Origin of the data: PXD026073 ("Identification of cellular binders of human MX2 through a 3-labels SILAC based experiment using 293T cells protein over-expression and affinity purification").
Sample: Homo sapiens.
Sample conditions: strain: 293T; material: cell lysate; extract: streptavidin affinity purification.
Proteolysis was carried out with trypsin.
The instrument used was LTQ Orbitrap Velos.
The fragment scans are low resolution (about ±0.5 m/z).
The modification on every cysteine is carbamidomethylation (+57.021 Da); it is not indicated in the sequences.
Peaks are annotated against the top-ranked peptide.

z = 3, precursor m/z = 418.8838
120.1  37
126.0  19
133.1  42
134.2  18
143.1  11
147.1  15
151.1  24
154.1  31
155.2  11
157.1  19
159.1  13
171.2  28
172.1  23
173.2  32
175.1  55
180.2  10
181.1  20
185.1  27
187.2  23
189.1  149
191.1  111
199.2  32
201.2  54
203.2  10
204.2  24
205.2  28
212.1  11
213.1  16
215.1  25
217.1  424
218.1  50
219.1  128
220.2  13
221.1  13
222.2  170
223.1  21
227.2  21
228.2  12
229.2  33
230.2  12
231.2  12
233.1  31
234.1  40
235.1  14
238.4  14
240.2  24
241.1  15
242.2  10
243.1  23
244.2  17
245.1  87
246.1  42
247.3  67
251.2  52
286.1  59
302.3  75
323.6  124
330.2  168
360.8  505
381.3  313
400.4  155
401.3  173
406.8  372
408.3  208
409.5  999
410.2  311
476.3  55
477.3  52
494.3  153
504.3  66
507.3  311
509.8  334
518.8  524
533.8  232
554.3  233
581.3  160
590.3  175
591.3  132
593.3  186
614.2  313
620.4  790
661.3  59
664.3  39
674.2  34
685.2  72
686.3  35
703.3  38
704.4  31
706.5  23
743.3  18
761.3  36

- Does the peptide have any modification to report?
  Modified: yes (a heavy SILAC label on R11).

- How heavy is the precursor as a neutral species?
  The calculation (m/z − 1.00728) × 3 returns 1253.630 Da.

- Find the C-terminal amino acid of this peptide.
  R, arginine.

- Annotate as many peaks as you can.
  381.3 -> y3; 494.3 -> y4; 581.3 -> y5; 518.8 -> y9^2; 554.3 -> y10^2; 219.1 -> b2; 302.3 -> b5^2; 674.2 -> b6; 761.3 -> b7; 191.1 -> a2 or y3^2

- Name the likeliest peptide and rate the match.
  FACHSASLTVR(+6), 98%

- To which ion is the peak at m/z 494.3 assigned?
  What appears at m/z 494.3 is y4, namely the last 4 residues (LTVR), charge 1+.

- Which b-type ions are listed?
  b2, b5, b6 and b7.